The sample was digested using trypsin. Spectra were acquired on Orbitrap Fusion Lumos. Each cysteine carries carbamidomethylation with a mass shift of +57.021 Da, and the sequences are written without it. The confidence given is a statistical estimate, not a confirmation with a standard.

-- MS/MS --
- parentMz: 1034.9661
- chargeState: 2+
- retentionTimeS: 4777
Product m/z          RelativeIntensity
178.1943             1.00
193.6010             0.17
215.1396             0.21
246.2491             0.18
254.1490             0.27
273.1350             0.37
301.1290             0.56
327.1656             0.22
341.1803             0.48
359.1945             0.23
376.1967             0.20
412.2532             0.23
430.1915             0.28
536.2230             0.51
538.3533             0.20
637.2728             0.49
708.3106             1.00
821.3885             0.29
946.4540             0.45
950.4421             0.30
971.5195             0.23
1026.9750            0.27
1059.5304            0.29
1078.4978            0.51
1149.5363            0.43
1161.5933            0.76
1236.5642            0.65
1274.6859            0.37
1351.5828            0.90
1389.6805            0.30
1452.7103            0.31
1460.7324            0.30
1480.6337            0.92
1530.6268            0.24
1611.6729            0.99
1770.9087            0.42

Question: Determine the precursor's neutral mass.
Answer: Computed: 2067.918 Da. Method: (m/z − 1.00728) × 2.

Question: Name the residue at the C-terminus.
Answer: Residue: arginine (R).

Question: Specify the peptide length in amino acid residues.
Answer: 19 residues long.

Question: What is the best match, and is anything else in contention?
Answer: GTLSVMEDSAQEIATCNSR [0.99]

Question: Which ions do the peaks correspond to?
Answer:
215.1396  int(TL)
254.1490  b3-18
341.1803  b4-18
359.1945  b4
376.1967  y3
536.2230  y4
637.2728  y5
708.3106  y6
821.3885  y7
950.4421  y8
1078.4978  y9
1149.5363  y10
1236.5642  y11
1351.5828  y12
1480.6337  y13
1611.6729  y14